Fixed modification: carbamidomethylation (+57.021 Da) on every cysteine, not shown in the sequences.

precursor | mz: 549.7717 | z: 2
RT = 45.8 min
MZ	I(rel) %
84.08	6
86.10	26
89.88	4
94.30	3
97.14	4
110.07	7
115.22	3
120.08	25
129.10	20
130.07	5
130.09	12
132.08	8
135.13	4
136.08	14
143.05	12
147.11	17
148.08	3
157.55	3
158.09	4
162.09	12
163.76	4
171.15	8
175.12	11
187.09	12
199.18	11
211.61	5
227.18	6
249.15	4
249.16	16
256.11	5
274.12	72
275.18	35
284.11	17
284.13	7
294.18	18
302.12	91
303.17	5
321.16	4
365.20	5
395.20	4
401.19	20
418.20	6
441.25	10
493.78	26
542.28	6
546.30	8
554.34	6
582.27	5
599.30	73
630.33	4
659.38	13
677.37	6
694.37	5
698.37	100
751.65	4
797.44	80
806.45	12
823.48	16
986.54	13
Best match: DWVVGFGYR 99%
Chemical formula: C53H71N13O13 | Monoisotopic mass: 1097.5294 Da | Error: -0.5 ppm | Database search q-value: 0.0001 | Neutral mass: 1097.529 Da | Order taken from the database: D1-W2, G7-Y8
Ions assigned: 120.08 imm. F; 136.08 imm. Y; 158.09 y1-NH3; 175.12 y1; 274.12 a2; 284.11 b2-H2O; 302.12 b2; 321.16 y2-NH3; 395.20 y3; 401.19 b3; 542.28 y4; 582.27 y5-NH3; 599.30 y5; 698.37 y6; 797.44 y7

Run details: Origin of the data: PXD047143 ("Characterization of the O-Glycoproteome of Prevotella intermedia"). The sample material stems from Prevotella intermedia ATCC 25611 = DSM 20706. Protease used: trypsin. These spectra were measured on Orbitrap Fusion Lumos.